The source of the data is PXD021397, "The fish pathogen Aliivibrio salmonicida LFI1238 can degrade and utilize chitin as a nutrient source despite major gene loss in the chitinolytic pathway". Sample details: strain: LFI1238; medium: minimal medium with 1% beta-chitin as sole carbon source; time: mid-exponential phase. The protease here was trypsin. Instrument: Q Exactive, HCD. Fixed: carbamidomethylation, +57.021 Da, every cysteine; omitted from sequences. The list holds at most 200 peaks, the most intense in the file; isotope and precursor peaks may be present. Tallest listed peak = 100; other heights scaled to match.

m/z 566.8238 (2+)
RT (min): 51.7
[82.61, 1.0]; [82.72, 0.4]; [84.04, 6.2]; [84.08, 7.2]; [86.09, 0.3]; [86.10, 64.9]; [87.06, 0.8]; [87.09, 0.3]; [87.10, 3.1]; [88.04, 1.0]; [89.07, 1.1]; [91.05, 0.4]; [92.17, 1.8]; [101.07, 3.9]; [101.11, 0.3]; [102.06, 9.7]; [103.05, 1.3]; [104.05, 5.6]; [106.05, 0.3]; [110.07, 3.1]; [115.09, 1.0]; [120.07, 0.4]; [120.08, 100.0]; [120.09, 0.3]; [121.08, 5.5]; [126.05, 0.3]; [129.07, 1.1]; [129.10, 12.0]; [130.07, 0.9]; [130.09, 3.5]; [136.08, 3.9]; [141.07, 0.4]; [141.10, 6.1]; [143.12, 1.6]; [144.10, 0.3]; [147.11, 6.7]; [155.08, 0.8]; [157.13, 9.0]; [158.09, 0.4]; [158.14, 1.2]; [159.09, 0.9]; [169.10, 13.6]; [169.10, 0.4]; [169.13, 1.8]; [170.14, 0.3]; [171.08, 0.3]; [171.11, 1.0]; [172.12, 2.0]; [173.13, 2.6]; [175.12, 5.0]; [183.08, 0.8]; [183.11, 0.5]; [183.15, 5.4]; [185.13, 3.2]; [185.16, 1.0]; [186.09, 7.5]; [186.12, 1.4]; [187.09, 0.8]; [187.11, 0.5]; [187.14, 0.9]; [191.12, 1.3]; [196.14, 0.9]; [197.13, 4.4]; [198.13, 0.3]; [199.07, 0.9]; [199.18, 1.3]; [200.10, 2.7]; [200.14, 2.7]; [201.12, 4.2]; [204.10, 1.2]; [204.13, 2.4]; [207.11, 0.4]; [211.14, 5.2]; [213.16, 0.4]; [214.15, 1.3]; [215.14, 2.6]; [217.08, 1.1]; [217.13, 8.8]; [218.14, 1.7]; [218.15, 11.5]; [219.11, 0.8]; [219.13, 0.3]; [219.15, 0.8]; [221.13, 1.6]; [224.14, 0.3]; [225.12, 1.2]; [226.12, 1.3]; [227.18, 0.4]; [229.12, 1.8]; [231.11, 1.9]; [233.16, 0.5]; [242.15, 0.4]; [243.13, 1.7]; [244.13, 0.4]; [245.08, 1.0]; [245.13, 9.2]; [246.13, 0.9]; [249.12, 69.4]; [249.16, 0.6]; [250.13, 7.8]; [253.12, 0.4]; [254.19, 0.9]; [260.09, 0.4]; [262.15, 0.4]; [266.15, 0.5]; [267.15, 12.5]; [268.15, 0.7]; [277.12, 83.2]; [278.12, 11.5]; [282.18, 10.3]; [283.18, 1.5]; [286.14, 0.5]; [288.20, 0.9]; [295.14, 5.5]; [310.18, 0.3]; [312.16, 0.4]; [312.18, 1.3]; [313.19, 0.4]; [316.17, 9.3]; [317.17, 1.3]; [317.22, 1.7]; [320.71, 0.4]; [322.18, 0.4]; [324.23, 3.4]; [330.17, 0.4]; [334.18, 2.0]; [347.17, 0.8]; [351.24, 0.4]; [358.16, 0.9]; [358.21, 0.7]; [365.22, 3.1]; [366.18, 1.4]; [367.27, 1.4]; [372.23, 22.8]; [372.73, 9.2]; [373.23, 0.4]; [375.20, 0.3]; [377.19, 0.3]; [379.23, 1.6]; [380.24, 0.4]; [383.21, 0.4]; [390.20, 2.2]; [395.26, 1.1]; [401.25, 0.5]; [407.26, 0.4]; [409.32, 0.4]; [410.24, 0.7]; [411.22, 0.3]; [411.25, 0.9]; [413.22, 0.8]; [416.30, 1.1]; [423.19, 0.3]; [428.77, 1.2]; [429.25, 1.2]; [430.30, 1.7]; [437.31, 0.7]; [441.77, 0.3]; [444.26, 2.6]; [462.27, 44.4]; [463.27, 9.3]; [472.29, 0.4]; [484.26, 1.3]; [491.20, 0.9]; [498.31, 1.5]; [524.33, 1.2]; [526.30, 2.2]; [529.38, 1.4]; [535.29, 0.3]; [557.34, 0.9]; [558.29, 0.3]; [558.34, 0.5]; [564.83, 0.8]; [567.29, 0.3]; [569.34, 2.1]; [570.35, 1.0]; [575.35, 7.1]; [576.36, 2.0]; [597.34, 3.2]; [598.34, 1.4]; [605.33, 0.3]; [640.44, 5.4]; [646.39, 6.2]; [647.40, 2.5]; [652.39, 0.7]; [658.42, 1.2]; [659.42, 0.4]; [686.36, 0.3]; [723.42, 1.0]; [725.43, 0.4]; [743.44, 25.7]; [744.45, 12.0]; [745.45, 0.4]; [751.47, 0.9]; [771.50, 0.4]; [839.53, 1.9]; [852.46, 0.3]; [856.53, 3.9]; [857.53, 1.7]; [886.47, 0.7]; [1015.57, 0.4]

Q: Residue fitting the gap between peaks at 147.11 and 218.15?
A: The interval measures 71.04 and matches alanine (A), residue mass 71.04.

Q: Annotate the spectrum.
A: 147.11: y1 +K, 218.15: y2 +A, 365.22: y3 +F, 462.27: y4 +P, 575.35: y5 +L, 646.39: y6 +A, 743.44: y7 +P, 372.23: y7(2+), 856.53: y8 +L, 428.77: y8(2+), 277.12: b2 +FE, 390.20: b3 +L, 558.29: b5 +PA, 129.10: y1-18, 130.09: y1-17, 200.14: y2-18, 201.12: y2-17, 444.26: y4-18, 249.12: a2, 141.10: internal-PA-28, 157.13: internal-AL-28, 169.10: internal-PA, 183.15: internal-LP-28, 185.13: internal-AL, 191.12: internal-FA-28, 211.14: internal-LP, 215.14: internal-EL-28, 217.13: internal-PF-28, 219.11: internal-FA, 225.12: internal-EL-18, 243.13: internal-EL, 245.13: internal-PF, 282.18: internal-LPA, 316.17: internal-PFA, 358.21: internal-LPF, 379.23: internal-PALP, 395.26: internal-LPAL, 411.22: internal-ELPA, 429.25: internal-ALPF, 526.30: internal-PALPF, 597.34: internal-PALPFA, 84.04: imm. E-18, 84.08: imm. K-17, 86.10: imm. L/I, 101.11: imm. K, 102.06: imm. E, 120.08: imm. F, 87.10: imm. L/I+i, 121.08: imm. F+i, 158.14: internal-AL-28+i, 218.14: internal-PF-28+i, 219.15: y2+i, 246.13: internal-PF+i, 250.13: a2+i, 278.12: b2+i, 283.18: internal-LPA+i, 317.17: internal-PFA+i, 372.73: y7(2+)+i, 373.23: y7(2+)+2i, 380.24: internal-PALP+i, 463.27: y4+i, 576.36: y5+i, 598.34: internal-PALPFA+i, 647.40: y6+i, 744.45: y7+i, 745.45: y7+2i, 857.53: y8+i

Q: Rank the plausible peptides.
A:
* FELPALPFAK: 0.99

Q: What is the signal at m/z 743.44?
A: Peak m/z 743.44 -> y7: the last 7 residues (PALPFAK), charge 1+.

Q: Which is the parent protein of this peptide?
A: Superoxide dismutase (sodB, B6ENP9), residues 3 to 12.

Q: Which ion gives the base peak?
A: mz=120.08; ion=imm. F; description=the immonium ion of phenylalanine

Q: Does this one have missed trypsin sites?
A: It has none.